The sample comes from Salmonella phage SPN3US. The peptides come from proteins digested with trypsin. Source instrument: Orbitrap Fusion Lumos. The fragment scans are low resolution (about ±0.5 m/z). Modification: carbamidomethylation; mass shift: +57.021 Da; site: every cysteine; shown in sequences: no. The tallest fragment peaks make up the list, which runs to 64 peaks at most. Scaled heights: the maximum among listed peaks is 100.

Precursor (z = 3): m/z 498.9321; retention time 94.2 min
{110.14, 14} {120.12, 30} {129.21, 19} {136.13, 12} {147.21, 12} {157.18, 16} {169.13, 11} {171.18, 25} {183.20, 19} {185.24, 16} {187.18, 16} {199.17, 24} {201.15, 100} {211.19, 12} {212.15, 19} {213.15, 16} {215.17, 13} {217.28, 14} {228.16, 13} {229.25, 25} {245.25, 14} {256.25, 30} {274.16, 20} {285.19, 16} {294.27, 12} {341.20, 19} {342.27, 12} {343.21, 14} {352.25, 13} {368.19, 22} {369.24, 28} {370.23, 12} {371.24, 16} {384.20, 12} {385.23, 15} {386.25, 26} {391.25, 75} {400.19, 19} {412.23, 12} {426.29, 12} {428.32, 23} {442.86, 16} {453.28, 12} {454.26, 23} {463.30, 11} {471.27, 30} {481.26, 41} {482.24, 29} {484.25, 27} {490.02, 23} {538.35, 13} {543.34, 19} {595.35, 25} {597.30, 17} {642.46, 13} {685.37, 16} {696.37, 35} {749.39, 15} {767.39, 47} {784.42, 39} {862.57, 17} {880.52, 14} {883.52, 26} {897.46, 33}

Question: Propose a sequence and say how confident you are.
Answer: DLDGTILATGFPFK, firm

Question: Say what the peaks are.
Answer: 120.12 (immonium F); 147.21 (y1); 201.15 (a2); 294.27 (y2); 384.20 (y7++); 391.25 (y3); 400.19 (b8++); 484.25 (b5-H2O); 538.35 (y4); 595.35 (y5); 597.30 (b6-H2O); 696.37 (y6); 767.39 (y7); 880.52 (y8)

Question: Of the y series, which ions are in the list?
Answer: y1, y2, y3, y4, y5, y6, y7 and y8.

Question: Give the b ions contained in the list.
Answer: b8.

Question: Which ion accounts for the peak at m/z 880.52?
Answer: What appears at m/z 880.52 is y8, namely the last 8 residues (LATGFPFK), charge 1+.

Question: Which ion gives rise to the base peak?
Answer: m/z 201.15 is a2: the first 2 residues (DL), charge 1+, minus CO.